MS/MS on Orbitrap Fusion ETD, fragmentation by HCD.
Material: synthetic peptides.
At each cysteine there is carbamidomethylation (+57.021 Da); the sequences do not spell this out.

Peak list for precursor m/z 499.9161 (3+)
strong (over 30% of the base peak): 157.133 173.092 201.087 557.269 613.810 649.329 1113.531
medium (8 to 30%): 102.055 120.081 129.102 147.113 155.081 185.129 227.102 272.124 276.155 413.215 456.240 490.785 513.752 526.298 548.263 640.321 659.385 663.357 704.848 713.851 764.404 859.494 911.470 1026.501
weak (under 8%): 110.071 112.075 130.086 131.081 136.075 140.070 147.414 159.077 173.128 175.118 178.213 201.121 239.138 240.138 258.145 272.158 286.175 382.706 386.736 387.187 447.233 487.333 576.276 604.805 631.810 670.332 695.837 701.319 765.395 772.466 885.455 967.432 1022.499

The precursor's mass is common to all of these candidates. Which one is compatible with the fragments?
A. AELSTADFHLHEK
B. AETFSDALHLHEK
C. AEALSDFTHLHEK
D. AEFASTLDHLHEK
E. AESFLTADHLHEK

Option C: AEALSDFTHLHEK. Totals of matched b and y ions: 8 for A, 8 for B, 18 for C, 8 for D and 9 for E.

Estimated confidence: very strong, 99%
Interpreted peaks: 102.055 (immonium E), 110.071 (immonium H), 120.081 (immonium F), 129.102 (y1-H2O), 130.086 (y1-NH3), 147.113 (y1), 157.133 (internal AL-CO), 173.092 (a2), 173.128 (internal LS-CO), 185.129 (internal AL), 201.087 (b2), 201.121 (internal LS), 258.145 (y2-H2O), 272.124 (b3), 272.158 (internal ALS), 276.155 (y2), 382.706 (y6^2), 387.187 (internal ALSD), 413.215 (y3), 447.233 (y7-H2O^2), 456.240 (y7^2), 513.752 (y8^2), 526.298 (y4), 548.263 (y9-H2O^2), 557.269 (y9^2), 604.805 (y10-H2O^2), 613.810 (y10^2), 640.321 (y11-H2O^2), 649.329 (y11^2), 663.357 (y5), 704.848 (y12-H2O^2), 713.851 (y12^2), 764.404 (y6), 765.395 (y6 13C), 911.470 (y7), 1026.501 (y8), 1113.531 (y9)